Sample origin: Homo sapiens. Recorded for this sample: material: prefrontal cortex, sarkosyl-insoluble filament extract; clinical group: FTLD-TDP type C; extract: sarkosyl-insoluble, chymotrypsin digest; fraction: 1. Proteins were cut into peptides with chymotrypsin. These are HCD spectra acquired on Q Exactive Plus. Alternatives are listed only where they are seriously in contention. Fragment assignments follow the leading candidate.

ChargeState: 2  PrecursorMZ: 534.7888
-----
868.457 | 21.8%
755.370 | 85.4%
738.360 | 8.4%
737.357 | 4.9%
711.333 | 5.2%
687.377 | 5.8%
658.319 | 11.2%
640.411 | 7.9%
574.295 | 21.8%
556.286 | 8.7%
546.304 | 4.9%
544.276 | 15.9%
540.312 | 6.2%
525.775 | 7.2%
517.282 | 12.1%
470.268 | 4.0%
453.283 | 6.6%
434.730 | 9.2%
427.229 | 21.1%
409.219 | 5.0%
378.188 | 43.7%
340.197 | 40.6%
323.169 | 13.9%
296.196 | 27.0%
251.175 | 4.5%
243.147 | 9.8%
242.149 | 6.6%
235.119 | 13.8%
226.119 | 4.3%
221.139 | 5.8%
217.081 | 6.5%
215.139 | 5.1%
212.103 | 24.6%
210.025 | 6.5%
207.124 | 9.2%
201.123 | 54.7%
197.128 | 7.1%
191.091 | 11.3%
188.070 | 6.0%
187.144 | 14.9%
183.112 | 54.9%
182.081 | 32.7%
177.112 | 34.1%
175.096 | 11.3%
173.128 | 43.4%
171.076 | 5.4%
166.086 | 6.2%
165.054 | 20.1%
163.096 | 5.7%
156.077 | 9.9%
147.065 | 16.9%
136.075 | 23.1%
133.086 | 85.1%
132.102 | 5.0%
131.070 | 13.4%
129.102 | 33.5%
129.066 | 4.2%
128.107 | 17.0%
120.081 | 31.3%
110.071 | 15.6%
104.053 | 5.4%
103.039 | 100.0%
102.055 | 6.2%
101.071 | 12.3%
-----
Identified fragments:
y1: 182.081
y4: 544.276
y5: 658.319
y6: 755.370
y6^2: 378.188
y7: 868.457
y7^2: 434.730
b2: 201.123
y6-18: 737.357
b2-18: 183.112
b3-18: 296.196
a2: 173.128
internal-TL-28: 187.144
internal-TL-18: 197.128
internal-PN: 212.103
internal-TL: 215.139
internal-PNK: 340.197
internal-PNKS: 427.229
internal-LPNK: 453.283
internal-PNKSF: 574.295
imm F: 120.081
imm Y: 136.075
Putative peptide: VTLPNKSFY (confidence 0.99)
Modifications: none
Formula: C51H77N11O14
Calculated mass: 1067.5651 Da
Precursor mass error: -2.0 ppm
Explained intensity: 51%
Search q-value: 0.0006
Organism: Homo sapiens
Stretches of unproven order: V1-T2, K6-F8